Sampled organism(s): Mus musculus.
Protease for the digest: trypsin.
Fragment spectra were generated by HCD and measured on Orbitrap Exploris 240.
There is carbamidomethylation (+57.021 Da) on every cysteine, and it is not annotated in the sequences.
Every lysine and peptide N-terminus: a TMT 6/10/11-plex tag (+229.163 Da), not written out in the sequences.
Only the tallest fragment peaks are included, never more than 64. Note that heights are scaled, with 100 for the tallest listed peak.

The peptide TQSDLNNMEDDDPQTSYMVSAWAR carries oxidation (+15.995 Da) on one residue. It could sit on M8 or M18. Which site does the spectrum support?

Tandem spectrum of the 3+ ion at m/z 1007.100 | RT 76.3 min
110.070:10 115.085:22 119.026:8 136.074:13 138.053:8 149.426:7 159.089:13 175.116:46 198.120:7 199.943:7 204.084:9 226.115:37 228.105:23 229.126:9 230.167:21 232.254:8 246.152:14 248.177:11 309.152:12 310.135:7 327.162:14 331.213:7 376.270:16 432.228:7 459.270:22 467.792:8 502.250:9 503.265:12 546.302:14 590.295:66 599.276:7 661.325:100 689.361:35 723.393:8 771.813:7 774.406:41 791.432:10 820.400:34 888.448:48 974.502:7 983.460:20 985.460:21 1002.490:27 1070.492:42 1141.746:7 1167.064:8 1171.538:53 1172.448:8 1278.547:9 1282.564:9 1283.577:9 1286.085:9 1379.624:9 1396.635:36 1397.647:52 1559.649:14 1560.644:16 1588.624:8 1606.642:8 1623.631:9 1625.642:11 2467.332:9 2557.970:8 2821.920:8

Take y9 at 1070.492, y10 at 1171.538 and y12 at 1396.635: this evidence fits M8 and not M18. With the modification at M8, the peptide reads TQSDLNNM[Oxidation]EDDDPQTSYMVSAWAR.

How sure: very high
Ions assigned: 175.116 y1, 246.152 y2, 432.228 y3, 503.265 y4, 590.295 y5, 689.361 y6, 820.400 y7, 983.460 y8, 1070.492 y9, 1171.538 y10, 1396.635 y12, 331.213 b1, 459.270 b2, 546.302 b3, 661.325 b4, 774.406 b5, 888.448 b6, 1002.490 b7, 1623.631 b12, 229.126 y2-17, 1282.564 y11-17, 1379.624 y12-17, 985.460 b7-17, 1559.649 b12-64, 198.120 int. PQ-28, 226.115 int. PQ, 309.152 int. PQT-18, 327.162 int. PQT, 136.074 immonium Y, 159.089 immonium W, 230.167 cleaved tag, 1283.577 y11-17 iso1, 1397.647 y12 iso1, 1560.644 b12-64 iso1